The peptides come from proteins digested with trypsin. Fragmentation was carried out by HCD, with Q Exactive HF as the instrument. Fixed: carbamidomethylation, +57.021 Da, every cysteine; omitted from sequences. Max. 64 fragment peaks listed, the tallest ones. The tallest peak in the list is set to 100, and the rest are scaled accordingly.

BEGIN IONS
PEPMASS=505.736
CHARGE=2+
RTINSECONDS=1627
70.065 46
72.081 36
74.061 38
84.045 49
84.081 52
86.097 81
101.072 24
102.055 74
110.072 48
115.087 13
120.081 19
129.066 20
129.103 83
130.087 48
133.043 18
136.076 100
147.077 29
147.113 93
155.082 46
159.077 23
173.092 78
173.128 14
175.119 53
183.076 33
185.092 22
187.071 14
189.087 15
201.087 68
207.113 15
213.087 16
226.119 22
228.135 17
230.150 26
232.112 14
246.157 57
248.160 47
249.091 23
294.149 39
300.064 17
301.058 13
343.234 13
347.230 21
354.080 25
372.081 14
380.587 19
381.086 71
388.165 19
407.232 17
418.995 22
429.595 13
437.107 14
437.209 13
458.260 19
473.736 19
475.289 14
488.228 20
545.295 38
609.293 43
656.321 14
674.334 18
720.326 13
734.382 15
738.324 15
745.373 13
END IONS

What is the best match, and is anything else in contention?
- M(+15.99)ECVQVTK	99%

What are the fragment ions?
* 72.081 = immonium V
* 74.061 = immonium T
* 84.045 = immonium E-H2O
* 84.081 = immonium K-NH3
* 101.072 = immonium Q
* 102.055 = immonium E
* 129.103 = y1-H2O
* 130.087 = y1-NH3
* 133.043 = immonium C(cam)
* 147.113 = y1
* 213.087 = b2-CH4SO
* 230.150 = y2-H2O
* 248.160 = y2
* 249.091 = a2
* 347.230 = y3
* 437.107 = b3
* 458.260 = y4-NH3
* 473.736 = prec-CH4SO 2+
* 475.289 = y4
* 734.382 = y6